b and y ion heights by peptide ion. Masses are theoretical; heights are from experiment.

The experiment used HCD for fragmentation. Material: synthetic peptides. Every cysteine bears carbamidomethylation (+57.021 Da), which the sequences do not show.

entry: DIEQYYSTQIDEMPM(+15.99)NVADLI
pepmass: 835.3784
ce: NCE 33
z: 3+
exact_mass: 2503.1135
mz: [132.1019, 229.1183, 245.1860, 358.1609, 486.2195, 649.2828, 812.3461, 888.4495, 1128.4844]
intensity: [37, 100, 29, 53, 59, 49, 23, 30, 18]
label: ["y(1)", "b(2)", "y(2)", "b(3)", "b(4)", "b(5)", "b(6)", "y(8)", "b(9)"]

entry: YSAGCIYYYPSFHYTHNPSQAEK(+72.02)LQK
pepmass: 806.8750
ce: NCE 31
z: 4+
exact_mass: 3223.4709
mz: [138.0893, 147.1128, 251.1026, 275.1714, 322.1397, 379.1612, 388.2554, 451.2370, 502.2746, 550.8010, 588.3715, 607.8224, 676.3519, 695.3447, 717.4141, 741.3194, 749.6992, 770.3301, 788.4512, 808.4073, 876.9368, 879.7095, 886.8743, 916.5098, 946.4149, 950.4710, 1003.5419, 1042.5134, 1100.5946, 1124.0450, 1205.5768, 1214.6376, 1254.5393, 1287.1084, 1343.6505, 1351.6964, 1452.1765, 1615.8075]
intensity: [5, 64, 25, 14, 6, 12, 19, 14, 9, 11, 9, 4, 10, 30, 2, 8, 9, 4, 100, 20, 22, 9, 7, 16, 4, 3, 11, 48, 58, 9, 15, 6, 12, 14, 4, 17, 4, 14]
label: ["y(2)²⁺", "y(1)", "b(2)", "y(2)", "b(3)", "b(4)", "y(3)", "y(11)³⁺", "y(8)²⁺", "y(9)²⁺", "y(4)", "y(10)²⁺", "y(11)²⁺", "y(17)³⁺", "y(5)", "b(18)³⁺", "y(18)³⁺", "b(19)³⁺", "y(6)", "y(13)²⁺", "y(14)²⁺", "b(22)³⁺", "b(14)²⁺", "y(7)", "b(23)³⁺", "y(15)²⁺", "y(8)", "y(17)²⁺", "y(9)", "y(18)²⁺", "y(19)²⁺", "y(10)", "b(21)²⁺", "y(20)²⁺", "y(21)²⁺", "y(11)", "y(23)²⁺", "y(13)"]

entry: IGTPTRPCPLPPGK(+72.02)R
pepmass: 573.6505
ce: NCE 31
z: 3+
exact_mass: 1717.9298
mz: [171.1128, 175.1190, 272.1605, 313.6847, 529.3093, 595.8212, 626.3621, 723.4148, 739.4461, 803.4301, 836.4988]
intensity: [24, 77, 23, 41, 39, 7, 100, 2, 1, 11, 2]
label: ["b(2)", "y(1)", "b(3)", "y(5)²⁺", "y(4)", "b(11)²⁺", "y(5)", "b(7)", "y(6)", "y(14)²⁺", "y(7)"]

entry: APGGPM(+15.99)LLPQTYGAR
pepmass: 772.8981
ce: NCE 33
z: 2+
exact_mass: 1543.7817
mz: [169.0972, 175.1190, 226.1186, 246.1561, 283.1401, 303.1775, 380.1928, 396.7036, 453.2456, 466.2408, 527.2283, 567.2885, 631.8317, 640.3123, 660.3425, 695.3471, 737.3796, 753.3964, 792.3999, 905.4839, 1018.5680, 1165.6034, 1242.6188, 1262.6561, 1319.6776, 1376.6991, 1473.7518]
intensity: [5, 5, 4, 1, 5, 3, 1, 1, 1, 4, 2, 4, 8, 4, 1, 3, 21, 6, 100, 27, 15, 2, 1, 2, 2, 10, 1]
label: ["b(2)", "y(1)", "b(3)", "y(2)", "b(4)", "y(3)", "b(5)", "y(7)²⁺", "y(8)²⁺", "y(4)", "b(6)", "y(5)", "y(11)²⁺", "b(7)", "y(12)²⁺", "y(6)", "y(14)²⁺", "b(8)", "y(7)", "y(8)", "y(9)", "y(10)", "b(12)", "y(11)", "y(12)", "y(13)", "y(14)"]

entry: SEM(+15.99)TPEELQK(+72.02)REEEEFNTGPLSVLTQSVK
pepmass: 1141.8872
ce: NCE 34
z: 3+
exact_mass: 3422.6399
mz: [147.1128, 217.0819, 364.1173, 562.3195, 675.4036, 861.5040, 1071.6409, 1128.6624]
intensity: [81, 69, 89, 100, 80, 43, 74, 73]
label: ["y(1)", "b(2)", "b(3)", "y(5)", "y(6)", "y(8)", "y(10)", "y(11)"]

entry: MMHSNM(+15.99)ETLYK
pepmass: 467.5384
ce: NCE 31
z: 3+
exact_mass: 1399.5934
mz: [147.1128, 262.6576, 263.0883, 301.1147, 310.1761, 374.6324, 400.1472, 400.6966, 423.2602, 487.1792, 489.6775, 501.2340, 524.3079, 569.7635, 601.2221, 635.2838, 653.3505, 748.2575, 800.3859, 877.3001, 1001.4608, 1091.4319, 1138.5198]
intensity: [100, 2, 14, 23, 85, 16, 15, 1, 38, 3, 1, 1, 63, 22, 15, 16, 33, 11, 7, 7, 11, 3, 1]
label: ["y(1)", "y(4)²⁺", "b(2)", "b(5)²⁺", "y(2)", "b(6)²⁺", "b(3)", "y(6)²⁺", "y(3)", "b(4)", "b(8)²⁺", "y(8)²⁺", "y(4)", "y(9)²⁺", "b(5)", "y(10)²⁺", "y(5)", "b(6)", "y(6)", "b(7)", "y(8)", "b(9)", "y(9)"]

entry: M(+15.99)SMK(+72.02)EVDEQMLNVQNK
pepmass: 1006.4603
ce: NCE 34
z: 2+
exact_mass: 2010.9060
mz: [147.1128, 235.0747, 261.1557, 366.1152, 389.2143, 488.2827, 566.2313, 602.3256, 695.2739, 715.4097, 794.3423, 846.4502, 1103.5514, 1218.5784, 1317.6467, 1446.6893]
intensity: [25, 9, 80, 26, 56, 64, 28, 100, 37, 39, 10, 32, 30, 80, 54, 40]
label: ["y(1)", "b(2)", "y(2)", "b(3)", "y(3)", "y(4)", "b(4)", "y(5)", "b(5)", "y(6)", "b(6)", "y(7)", "y(9)", "y(10)", "y(11)", "y(12)"]

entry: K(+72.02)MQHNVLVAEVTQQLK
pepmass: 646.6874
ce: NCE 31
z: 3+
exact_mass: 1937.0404
mz: [147.1128, 260.1969, 309.1845, 356.1658, 388.2554, 405.7000, 458.7585, 462.2420, 511.7762, 516.3140, 547.2948, 611.8161, 617.3617, 711.3243, 711.8741, 716.4301, 810.3927, 845.4727, 869.4694, 896.4747, 916.5098, 923.4767, 1015.5782, 1022.5452, 1093.5823, 1128.6624, 1222.6249]
intensity: [75, 8, 4, 47, 23, 100, 3, 24, 13, 2, 11, 26, 71, 20, 9, 75, 88, 50, 1, 9, 83, 61, 33, 20, 6, 7, 3]
label: ["y(1)", "y(2)", "y(5)²⁺", "b(5)²⁺", "y(3)", "b(6)²⁺", "y(8)²⁺", "b(7)²⁺", "b(8)²⁺", "y(4)", "b(9)²⁺", "b(10)²⁺", "y(5)", "b(5)", "b(12)²⁺", "y(6)", "b(6)", "y(7)", "y(15)²⁺", "b(15)²⁺", "y(8)", "b(7)", "y(9)", "b(8)", "b(9)", "y(10)", "b(10)"]

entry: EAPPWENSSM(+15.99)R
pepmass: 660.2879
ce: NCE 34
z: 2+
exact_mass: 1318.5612
mz: [175.1190, 201.0870, 298.1397, 370.1556, 409.1864, 463.1953, 496.2184, 511.7216, 560.2480, 610.2614, 739.3040, 925.3832, 1022.4360, 1119.4888]
intensity: [19, 7, 2, 1, 1, 3, 3, 28, 100, 8, 11, 10, 24, 3]
label: ["y(1)", "b(2)", "b(3)", "y(6)²⁺", "y(3)", "y(7)²⁺", "y(4)", "y(8)²⁺", "y(9)²⁺", "y(5)", "y(6)", "y(7)", "y(8)", "y(9)"]